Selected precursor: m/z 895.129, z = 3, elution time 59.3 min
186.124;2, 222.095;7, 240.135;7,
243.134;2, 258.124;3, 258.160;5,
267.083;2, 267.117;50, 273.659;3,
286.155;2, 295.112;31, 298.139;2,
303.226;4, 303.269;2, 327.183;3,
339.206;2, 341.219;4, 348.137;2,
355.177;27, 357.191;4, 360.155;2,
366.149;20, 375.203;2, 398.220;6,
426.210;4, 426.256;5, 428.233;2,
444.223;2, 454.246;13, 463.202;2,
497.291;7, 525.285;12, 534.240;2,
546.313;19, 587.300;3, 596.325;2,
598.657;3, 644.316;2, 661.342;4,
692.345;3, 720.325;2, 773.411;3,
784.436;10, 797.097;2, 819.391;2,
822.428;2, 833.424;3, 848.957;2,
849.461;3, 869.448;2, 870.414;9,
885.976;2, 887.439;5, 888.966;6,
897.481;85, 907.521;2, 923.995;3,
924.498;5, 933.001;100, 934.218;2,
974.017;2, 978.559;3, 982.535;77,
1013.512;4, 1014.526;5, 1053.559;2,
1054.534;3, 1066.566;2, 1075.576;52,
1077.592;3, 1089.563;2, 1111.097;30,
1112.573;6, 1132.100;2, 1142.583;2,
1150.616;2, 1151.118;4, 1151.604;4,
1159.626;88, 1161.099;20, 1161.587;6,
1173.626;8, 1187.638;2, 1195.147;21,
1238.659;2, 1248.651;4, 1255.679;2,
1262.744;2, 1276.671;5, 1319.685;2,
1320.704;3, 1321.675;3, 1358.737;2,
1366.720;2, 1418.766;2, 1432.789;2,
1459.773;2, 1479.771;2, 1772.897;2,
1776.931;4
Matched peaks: 546.313 y4, 273.659 y4²⁺, 661.342 y5, 887.439 y7, 444.223 y7²⁺, 1255.679 y9, 784.436 y12²⁺, 848.957 y13²⁺, 897.481 y14²⁺, 933.001 y15²⁺, 982.535 y16²⁺, 1075.576 y17²⁺, 1111.097 y18²⁺, 1159.626 y19²⁺, 1195.147 y20²⁺, 797.097 y20³⁺, 1276.671 y21²⁺, 295.112 b2, 366.149 b3, 463.202 b4, 534.240 b5, 720.325 b6, 819.391 b7, 428.233 y3-NH3, 644.316 y5-NH3, 870.414 y7-NH3, 1053.559 y8-H2O, 1054.534 y8-NH3, 1238.659 y9-NH3, 1366.720 y10-NH3, 1776.931 y14-NH3, 888.966 y14-NH3²⁺, 923.995 y15-H2O²⁺, 924.498 y15-NH3²⁺, 974.017 y16-NH3²⁺, 1066.566 y17-H2O²⁺, 1150.616 y19-H2O²⁺, 1151.118 y19-NH3²⁺, 348.137 b3-H2O, 267.117 a2, 240.135 internal APA, 258.124 internal AW, 258.160 internal WV-CO, 286.155 internal WV, 298.139 internal APE, 355.177 internal PAW, 357.191 internal AWV, 454.246 internal PAWV, 525.285 internal PAWVA, 849.461 y13²⁺ isotope
Suggested sequence: MYAPAWVAPEALQK(+56.03)K(+56.03)PEDTNRR - 0.90
Calculated mass: 2682.3588 Da
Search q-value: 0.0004
Organism: Homo sapiens
Observed mass: 2682.365 Da
Residues whose order the peaks leave open: A11-Q13, P16-E17, T19-R22

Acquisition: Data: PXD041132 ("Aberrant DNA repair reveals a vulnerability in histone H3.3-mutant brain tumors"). Origin (species): Homo sapiens. Recorded for this sample: strain: U2OS; material: cells (histone gel bands from total extract). Proteolysis: trypsin. Acquired on Q Exactive HF with HCD.